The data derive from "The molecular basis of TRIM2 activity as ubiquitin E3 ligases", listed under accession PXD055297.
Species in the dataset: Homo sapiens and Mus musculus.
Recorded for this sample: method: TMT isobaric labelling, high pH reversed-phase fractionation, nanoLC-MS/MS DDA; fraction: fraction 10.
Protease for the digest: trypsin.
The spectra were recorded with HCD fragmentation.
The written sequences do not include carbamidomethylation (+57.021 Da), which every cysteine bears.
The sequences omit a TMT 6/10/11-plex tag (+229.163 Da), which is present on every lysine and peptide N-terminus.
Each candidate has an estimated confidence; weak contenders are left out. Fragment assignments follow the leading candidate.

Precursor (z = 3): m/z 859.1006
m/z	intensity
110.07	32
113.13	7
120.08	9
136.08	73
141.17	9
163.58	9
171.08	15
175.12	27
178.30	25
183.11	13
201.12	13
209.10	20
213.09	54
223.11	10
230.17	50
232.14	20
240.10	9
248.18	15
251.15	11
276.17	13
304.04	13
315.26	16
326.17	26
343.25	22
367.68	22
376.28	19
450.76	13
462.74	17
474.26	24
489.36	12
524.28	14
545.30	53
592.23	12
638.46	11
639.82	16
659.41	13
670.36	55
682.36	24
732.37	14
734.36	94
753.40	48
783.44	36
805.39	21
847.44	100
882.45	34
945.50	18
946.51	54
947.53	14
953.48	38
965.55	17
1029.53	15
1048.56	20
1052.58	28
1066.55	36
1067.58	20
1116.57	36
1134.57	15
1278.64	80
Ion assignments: 110.07 imm H; 136.08 imm Y; 175.12 y1; 183.11 int VT-H2O; 201.12 int VT; 209.10 int AH; 213.09 int PD; 230.17 tag ion; 232.14 y2; 315.26 a1; 326.17 int PDL; 343.25 b1; 474.26 y4; 545.30 y5; 639.82 y12^2; 670.36 b4-CH4SO; 682.36 y6; 734.36 b4; 753.40 y7; 783.44 b5-CH4SO; 847.44 b5; 946.51 b6; 953.48 y9; 1029.53 b7-H2O; 1048.56 y10-H2O; 1066.55 y10; 1116.57 b8-H2O; 1134.57 b8; 1278.64 y12
Ranked matches:
  IM[Oxidation]EDLVTSYPDLAEAHALEGR, 99%
Molecular formula: C109[13C]4H180N27[15N]O38S
Cleavages seen: 14 of 20
Neutral mass: 2574.280 Da
Order not fixed by the main ion series: M2-D4, T7-S8, P10-D11, A13-E14, L18-E19